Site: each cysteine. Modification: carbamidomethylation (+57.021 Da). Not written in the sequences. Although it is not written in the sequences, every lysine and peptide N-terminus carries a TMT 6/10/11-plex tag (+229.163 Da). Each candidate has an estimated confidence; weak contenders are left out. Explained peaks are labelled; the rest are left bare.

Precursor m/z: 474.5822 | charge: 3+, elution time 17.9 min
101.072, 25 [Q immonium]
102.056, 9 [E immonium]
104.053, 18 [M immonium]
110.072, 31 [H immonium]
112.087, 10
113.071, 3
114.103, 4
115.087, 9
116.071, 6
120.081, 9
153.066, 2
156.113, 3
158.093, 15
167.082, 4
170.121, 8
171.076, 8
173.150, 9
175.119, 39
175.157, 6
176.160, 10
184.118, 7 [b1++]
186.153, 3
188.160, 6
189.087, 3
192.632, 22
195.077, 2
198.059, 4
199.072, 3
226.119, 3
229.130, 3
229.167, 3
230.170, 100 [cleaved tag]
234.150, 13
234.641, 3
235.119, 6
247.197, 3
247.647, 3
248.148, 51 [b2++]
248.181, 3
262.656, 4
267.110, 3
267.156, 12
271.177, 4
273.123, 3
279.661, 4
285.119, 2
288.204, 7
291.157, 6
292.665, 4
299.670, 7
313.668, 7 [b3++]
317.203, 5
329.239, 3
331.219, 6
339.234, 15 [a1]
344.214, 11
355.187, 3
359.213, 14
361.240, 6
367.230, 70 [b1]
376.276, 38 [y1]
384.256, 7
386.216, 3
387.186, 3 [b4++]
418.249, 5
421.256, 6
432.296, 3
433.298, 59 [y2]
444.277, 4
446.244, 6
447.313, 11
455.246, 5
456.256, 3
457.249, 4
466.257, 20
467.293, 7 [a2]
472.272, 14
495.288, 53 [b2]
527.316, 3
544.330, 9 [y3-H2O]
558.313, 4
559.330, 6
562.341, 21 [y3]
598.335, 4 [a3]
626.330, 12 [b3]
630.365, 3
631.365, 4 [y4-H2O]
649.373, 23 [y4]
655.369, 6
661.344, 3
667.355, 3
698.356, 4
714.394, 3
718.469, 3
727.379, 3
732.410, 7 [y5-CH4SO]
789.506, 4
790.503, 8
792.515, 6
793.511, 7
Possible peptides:
1. HQMM[Oxidation]SEGK (confidence 0.99)
Modified residues: oxidation on M4
Calculated monoisotopic mass: 1420.7209 Da
Error: +2.8 ppm
Explained intensity: 54%
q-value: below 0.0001
Protein match: Titin (Ttn, A2ASS6)
Species: Mus musculus
Precursor neutral mass: 1420.725 Da

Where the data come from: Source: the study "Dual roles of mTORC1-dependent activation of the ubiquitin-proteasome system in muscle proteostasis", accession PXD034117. The biological source of the sample is Mus musculus. The protein sample was treated with trypsin for digestion. Data were collected on Q Exactive HF.